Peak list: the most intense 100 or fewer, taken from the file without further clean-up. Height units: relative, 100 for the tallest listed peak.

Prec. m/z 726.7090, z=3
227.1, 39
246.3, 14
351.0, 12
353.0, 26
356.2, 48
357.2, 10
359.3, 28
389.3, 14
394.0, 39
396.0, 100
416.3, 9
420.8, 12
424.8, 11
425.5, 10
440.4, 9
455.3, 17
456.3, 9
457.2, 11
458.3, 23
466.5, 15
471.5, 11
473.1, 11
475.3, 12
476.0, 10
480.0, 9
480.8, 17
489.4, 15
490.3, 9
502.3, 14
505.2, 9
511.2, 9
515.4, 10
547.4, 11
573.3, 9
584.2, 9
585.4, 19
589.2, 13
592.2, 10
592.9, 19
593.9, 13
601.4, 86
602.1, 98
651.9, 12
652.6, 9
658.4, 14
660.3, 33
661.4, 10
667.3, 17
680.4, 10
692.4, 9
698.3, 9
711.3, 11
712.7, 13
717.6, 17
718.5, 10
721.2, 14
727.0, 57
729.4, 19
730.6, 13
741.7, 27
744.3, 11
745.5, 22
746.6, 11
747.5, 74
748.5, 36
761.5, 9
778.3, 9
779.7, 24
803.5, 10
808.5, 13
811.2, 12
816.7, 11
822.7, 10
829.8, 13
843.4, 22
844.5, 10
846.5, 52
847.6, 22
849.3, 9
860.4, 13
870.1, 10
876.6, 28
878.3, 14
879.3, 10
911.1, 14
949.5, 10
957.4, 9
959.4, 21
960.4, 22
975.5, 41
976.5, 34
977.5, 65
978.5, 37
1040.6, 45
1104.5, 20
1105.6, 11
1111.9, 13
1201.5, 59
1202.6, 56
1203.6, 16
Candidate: VGSDNKQFTPEEVSAMVLVK
Match probability: 99%
Runners-up: -
Chemical formula: C95H156N24O32S | Calculated monoisotopic mass: 2177.1038 Da | Share of listed intensity explained: 36% | From protein: Heat shock 70 kDa protein C (hsp-3, P27420) | Location: 138-157 | Observed mass: 2177.105 Da
Peak labels: 246.3 = y2, 359.3 = y3 or b4, 440.4 = y4-H2O, 458.3 = y4, 473.1 = b5, 489.4 = b9 2+, 601.4 = b6 or y11 2+, 651.9 = y12 2+, 660.3 = y6, 661.4 = y6 isotope, 711.3 = b7-H2O, 729.4 = b7, 747.5 = y7, 748.5 = y7 isotope, 846.5 = y8, 847.6 = y8 isotope, 876.6 = b8, 975.5 = y9, 977.5 = b9, 978.5 = b9 isotope, 1104.5 = y10, 1105.6 = y10 isotope, 1201.5 = y11, 1202.6 = y11 isotope

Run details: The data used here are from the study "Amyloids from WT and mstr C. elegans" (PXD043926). The biological material was derived from Caenorhabditis elegans. The sample: strain: N2; genotype: wild type; material: whole worms; time: young adult; extract: amyloid enrichment (water-recovered, NaCl-precipitated insoluble fraction). Digestion of the proteins employed trypsin. Acquired on Orbitrap Fusion Lumos with HCD. Fragment m/z values are accurate only to about 0.5.